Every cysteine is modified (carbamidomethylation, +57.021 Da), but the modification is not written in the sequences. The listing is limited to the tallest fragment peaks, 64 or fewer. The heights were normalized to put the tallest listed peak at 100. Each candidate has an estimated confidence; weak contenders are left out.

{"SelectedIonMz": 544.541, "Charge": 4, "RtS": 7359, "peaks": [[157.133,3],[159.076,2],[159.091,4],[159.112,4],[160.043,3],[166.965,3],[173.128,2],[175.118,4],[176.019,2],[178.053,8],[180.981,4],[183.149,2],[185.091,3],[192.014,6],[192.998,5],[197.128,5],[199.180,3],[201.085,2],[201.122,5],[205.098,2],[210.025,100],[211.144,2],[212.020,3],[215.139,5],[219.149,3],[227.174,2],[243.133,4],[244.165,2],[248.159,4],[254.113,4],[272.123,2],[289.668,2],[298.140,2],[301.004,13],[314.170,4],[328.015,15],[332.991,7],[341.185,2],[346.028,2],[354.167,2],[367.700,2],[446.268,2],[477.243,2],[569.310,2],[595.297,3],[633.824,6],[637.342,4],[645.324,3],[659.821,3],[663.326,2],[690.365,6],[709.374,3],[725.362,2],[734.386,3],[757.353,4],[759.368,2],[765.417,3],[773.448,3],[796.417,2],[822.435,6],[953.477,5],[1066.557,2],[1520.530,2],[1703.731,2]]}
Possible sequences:
  VKPSSPAELEALMGPKEYTK (probable)
Modifications: none; Formula: C97H159N23O31S; Monoisotopic mass: 2174.1293 Da; Neutral mass: 2174.135 Da
Fragment annotation:
- 822.435: y7
- 690.365: y12²⁺
- 633.824: y11²⁺
- 953.477: y8
- 248.159: y2
- 765.417: y6
- 477.243: y8²⁺
- 796.417: b8
- 289.668: b6-H2O²⁺
- 569.310: y10²⁺
- 1066.557: y9
- 211.144: b2-NH3

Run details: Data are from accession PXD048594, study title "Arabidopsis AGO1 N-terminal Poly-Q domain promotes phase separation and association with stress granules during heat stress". Sample organism: Arabidopsis thaliana. Sample conditions: material: seedlings, GFP immunoprecipitate. The proteins underwent trypsin digestion. The peptides were measured on Q Exactive Plus.